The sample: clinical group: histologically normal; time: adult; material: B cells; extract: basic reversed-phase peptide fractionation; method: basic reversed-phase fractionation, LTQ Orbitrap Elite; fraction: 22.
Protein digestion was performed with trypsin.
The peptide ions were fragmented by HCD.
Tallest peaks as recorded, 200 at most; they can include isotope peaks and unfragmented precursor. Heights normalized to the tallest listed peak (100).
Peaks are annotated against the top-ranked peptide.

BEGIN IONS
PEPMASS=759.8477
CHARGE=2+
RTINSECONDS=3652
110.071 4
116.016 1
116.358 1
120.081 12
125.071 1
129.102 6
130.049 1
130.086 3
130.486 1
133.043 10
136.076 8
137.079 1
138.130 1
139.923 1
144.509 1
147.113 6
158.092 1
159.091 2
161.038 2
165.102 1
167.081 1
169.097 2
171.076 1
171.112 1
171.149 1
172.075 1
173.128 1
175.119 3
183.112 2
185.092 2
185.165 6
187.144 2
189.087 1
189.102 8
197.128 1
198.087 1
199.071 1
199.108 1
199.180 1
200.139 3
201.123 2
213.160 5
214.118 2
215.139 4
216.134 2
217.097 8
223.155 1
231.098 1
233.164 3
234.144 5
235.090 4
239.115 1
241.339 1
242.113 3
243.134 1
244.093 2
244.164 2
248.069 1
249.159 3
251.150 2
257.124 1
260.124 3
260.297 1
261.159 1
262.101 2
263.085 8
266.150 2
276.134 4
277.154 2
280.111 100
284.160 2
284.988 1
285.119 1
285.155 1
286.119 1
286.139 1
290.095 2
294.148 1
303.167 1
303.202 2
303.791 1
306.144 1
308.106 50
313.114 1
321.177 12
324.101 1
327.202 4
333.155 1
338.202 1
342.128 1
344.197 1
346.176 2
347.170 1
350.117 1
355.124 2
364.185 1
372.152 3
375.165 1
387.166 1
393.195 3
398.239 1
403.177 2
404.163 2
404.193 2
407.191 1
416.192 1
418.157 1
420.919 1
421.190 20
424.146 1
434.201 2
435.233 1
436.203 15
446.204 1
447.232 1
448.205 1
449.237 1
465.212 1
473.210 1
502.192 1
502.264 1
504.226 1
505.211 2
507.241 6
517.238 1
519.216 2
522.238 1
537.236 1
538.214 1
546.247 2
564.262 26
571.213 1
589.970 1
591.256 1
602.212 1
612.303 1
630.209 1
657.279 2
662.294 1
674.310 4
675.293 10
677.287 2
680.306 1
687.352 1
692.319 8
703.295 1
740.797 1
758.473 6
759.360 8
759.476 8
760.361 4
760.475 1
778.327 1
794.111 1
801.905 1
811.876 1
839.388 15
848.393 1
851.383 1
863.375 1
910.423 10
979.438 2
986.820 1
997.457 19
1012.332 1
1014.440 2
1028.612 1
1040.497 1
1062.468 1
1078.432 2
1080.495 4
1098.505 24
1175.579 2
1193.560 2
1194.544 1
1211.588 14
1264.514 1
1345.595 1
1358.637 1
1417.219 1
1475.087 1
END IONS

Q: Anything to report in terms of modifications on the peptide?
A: Yes. Modification(s): carbamidomethylation on C1 and deamidation on N11.

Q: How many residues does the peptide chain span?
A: 14 residues in total.

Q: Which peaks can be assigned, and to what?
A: 147.113 [y1]; 234.144 [y2]; 321.177 [y3]; 436.203 [y4]; 507.241 [y5]; 564.262 [y6]; 692.319 [y7]; 839.388 [y8]; 910.423 [y9]; 997.457 [y10]; 1098.505 [y11]; 1211.588 [y12]; 308.106 [b2]; 421.190 [b3]; 522.238 [b4]; 680.306 [b6]; 129.102 [y1-H2O]; 130.086 [y1-NH3]; 216.134 [y2-H2O]; 303.167 [y3-H2O]; 546.247 [y6-H2O]; 674.310 [y7-H2O]; 675.293 [y7-NH3]; 979.438 [y10-H2O]; 1080.495 [y11-H2O]; 290.095 [b2-H2O]; 403.177 [b3-H2O]; 504.226 [b4-H2O]; 591.256 [b5-H2O]; 662.294 [b6-H2O]; 133.043 [a1]; 280.111 [a2]; 393.195 [a3]; 171.076 [internal TS-H2O]; 187.144 [internal LT-CO]; 189.087 [internal TS]; 197.128 [internal LT-H2O]; 215.139 [internal LT]; 233.164 [internal FL-CO]; 242.113 [internal TSA-H2O]; 244.093 [internal GAN(+0.98)]; 257.124 [internal QGA]; 260.124 [internal TSA]; 261.159 [internal FL]; 276.134 [internal FQ]; 306.144 [internal SAF]; 333.155 [internal FQG]; 347.170 [internal AFQ]; 372.152 [internal QGAN(+0.98)]; 404.193 [internal AFQG]; 407.191 [internal TSAF]; 434.201 [internal SAFQ]; 449.237 [internal FLTS]; 120.081 [immonium F]

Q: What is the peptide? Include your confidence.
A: C(+57.02)FLTSAFQGAN(+0.98)SSK
Posterior probability: 99%
Lower-ranked matches: -